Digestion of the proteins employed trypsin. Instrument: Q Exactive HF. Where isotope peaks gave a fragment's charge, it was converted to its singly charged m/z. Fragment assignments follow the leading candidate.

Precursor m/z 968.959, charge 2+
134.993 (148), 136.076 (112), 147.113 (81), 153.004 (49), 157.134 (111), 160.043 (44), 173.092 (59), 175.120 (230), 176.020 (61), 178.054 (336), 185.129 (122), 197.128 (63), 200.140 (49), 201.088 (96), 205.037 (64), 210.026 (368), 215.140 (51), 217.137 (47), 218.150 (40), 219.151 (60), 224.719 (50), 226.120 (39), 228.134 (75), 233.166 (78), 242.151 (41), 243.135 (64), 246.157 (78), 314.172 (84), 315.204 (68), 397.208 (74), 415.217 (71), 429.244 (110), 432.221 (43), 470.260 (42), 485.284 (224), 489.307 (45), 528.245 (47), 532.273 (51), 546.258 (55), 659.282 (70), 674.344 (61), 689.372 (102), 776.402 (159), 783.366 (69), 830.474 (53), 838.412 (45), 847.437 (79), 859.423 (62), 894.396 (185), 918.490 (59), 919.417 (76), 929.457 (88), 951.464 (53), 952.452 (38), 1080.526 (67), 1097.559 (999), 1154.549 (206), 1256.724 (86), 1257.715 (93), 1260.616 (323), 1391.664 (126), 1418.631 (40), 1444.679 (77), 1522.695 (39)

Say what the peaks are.
y1+ +K 147.113
y2+ +A 218.150
y3+ +P 315.204
y4+ +N 429.244
y9+ 929.457
y11+ +PA 1097.559
y12+ +Y 1260.616
y13+ +M 1391.664
y14+ +M 1522.695
b2+ +AL 185.129
b3+ +E 314.172
b4+ +T 415.217
b5+ +M 546.258
y2-H2O+ 200.140
y11-NH3+ 1080.526
b4-H2O+ 397.208
b5-H2O+ 528.245
b6-H2O+ 659.282
b8-H2O+ 919.417
a2+ 157.134
int(LE-CO) 215.140
int(IN) 228.134
int(LE) 243.135
Y immonium 136.076

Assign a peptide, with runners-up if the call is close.
ALETMMYPASENGINPAK
How sure: 99%

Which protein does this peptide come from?
Chromatin structure-remodeling complex subunit RSC7 (NPL6, P32832, Saccharomyces cerevisiae), residues 271 to 288.

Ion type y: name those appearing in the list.
y1, y2, y3, y4, y9, y11, y12, y13 and y14.

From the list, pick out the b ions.
b2, b3, b4 and b5.

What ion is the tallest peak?
m/z 1097.559 is due to y11+, that is, the last 11 residues (PASENGINPAK), charge 1+.